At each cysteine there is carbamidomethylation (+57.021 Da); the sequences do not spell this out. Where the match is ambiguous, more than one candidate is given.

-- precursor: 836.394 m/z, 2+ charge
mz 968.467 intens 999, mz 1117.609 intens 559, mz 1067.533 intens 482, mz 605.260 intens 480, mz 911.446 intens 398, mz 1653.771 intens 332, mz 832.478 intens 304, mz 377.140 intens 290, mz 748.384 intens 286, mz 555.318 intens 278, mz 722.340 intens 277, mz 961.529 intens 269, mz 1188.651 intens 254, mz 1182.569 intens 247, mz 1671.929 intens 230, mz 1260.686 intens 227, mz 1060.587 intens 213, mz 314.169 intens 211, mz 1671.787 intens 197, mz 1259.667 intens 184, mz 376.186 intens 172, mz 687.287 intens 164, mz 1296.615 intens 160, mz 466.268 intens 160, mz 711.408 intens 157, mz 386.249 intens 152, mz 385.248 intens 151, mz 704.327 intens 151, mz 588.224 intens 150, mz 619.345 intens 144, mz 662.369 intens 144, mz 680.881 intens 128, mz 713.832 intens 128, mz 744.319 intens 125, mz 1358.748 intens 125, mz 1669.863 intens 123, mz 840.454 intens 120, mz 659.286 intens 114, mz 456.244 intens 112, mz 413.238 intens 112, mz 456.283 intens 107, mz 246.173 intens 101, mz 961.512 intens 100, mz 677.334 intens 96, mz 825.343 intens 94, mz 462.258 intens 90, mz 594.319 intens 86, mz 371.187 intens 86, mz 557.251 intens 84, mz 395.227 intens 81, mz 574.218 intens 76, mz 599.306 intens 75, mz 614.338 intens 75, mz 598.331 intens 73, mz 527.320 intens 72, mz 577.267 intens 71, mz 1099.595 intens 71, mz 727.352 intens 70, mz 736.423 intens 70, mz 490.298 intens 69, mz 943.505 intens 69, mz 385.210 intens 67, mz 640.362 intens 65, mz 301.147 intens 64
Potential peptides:
1. DLFNDVGYEETTIR: 99%
Mods: none | Chemical formula: C73H110N18O27 | Theoretical neutral mass: 1670.7788 Da | Share of listed intensity explained: 41% | Backbone bonds with an ion: 9 of 13 | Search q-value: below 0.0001 | Taxon: Caulobacter vibrioides | Precursor neutral mass: 1670.773 Da | Residues whose order the peaks leave open: D1-L2, T11-R14
Annotated peaks: 376.186 [b3]; 490.298 [y4]; 588.224 [b5-NH3]; 605.260 [b5]; 619.345 [y5]; 687.287 [b6-NH3]; 704.327 [b6]; 713.832 [y12-NH3^2]; 722.340 [y12^2]; 744.319 [b7-NH3]; 748.384 [y6]; 911.446 [y7]; 968.467 [y8]; 1067.533 [y9]; 1182.569 [y10]; 1296.615 [y11]; 1671.787 [parent]
Apparently also in the isolation window: EALVAAGVEGLTVSEVK (2+, m/z 836.46): 314.169 [b3]; 413.238 [b4]; 462.258 [y4]; 555.318 [b6]; 662.369 [y6]; 711.408 [b8]; 832.478 [y8]; 1060.587 [y10]; 1117.609 [y11]; 1188.651 [y12]; 1358.748 [y14]

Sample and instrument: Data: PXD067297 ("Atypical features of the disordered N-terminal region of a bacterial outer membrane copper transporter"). Sampled organism(s): Caulobacter vibrioides NA1000. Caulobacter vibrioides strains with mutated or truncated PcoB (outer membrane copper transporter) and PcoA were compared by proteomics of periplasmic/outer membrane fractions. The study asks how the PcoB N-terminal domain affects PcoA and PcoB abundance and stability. Sample conditions: strain: NA1000; medium: PYE. The enzyme used for digestion was trypsin. Mass spectrometer used: timsTOF Pro.